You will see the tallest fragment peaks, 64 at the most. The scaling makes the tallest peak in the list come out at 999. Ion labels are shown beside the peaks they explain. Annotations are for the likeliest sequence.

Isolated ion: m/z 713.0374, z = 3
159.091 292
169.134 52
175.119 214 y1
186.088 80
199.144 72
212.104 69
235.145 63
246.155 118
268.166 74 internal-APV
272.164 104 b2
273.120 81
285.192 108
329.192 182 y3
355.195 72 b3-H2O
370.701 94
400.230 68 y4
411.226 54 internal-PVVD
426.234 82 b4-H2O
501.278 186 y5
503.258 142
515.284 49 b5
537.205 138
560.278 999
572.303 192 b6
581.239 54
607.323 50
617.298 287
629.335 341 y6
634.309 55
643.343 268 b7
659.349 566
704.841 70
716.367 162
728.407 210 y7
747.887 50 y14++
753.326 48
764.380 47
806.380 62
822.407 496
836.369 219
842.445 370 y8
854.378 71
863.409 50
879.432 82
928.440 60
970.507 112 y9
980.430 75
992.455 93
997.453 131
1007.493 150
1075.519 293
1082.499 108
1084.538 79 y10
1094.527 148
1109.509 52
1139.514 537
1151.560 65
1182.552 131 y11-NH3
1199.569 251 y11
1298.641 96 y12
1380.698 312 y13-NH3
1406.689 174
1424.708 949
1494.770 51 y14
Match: [+57.0215]-LTTAAGAPVVDNQNVQTAGPR [70%] / something unlisted [30%]

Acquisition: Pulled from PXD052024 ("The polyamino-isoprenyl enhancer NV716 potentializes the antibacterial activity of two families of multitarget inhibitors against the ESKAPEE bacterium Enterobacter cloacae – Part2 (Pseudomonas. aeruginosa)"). Sample origin: Pseudomonas aeruginosa BWHPSA046. Recorded for this sample: strain: PAO1; material: total cell lysate; extract: streptavidin enrichment of desthiobiotin-clicked proteins. Protease for the digest: trypsin. Instrument = Q Exactive Plus. Fragment m/z values are singly charged equivalents where a charge could be assigned, and as recorded otherwise.